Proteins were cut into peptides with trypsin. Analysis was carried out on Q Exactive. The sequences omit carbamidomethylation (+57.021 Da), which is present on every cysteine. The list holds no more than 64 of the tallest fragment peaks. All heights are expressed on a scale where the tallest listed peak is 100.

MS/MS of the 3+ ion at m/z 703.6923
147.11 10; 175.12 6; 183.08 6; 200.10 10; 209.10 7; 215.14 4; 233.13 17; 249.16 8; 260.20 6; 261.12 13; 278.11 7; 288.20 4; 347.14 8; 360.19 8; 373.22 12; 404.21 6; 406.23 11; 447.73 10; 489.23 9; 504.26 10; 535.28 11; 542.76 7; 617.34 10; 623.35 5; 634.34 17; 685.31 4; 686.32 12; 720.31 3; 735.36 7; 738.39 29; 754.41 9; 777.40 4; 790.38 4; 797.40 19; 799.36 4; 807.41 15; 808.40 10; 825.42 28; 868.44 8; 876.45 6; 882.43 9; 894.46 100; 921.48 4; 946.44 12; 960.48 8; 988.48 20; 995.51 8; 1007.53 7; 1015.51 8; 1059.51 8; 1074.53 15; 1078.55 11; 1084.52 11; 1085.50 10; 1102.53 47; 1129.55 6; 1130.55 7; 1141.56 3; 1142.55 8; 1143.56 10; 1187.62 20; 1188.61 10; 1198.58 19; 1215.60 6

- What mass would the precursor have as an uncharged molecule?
  2108.055 Da, calculated as (m/z − 1.00728) × 3.

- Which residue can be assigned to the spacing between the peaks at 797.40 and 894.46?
  The match is proline (P): gap 97.06, residue mass 97.05.

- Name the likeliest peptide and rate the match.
  QARPVADSYNIPYVETSAK
How sure: confident

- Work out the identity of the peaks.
    147.11 y1
  183.08 b2-NH3
  200.10 b2
  233.13 internal PY-CO
  261.12 internal PY
  278.11 internal YN
  360.19 internal PYV
  404.21 b8-H2O++
  406.23 y4
  447.73 y8++
  489.23 internal PYVE
  542.76 b10-H2O++
  634.34 y6
  738.39 b7
  797.40 y7
  807.41 b8-H2O
  808.40 b8-NH3
  825.42 b8
  876.45 y8-H2O
  894.46 y8
  988.48 b9
  1074.53 a10
  1084.52 b10-H2O
  1085.50 b10-NH3
  1102.53 b10
  1198.58 b11-NH3
  1215.60 b11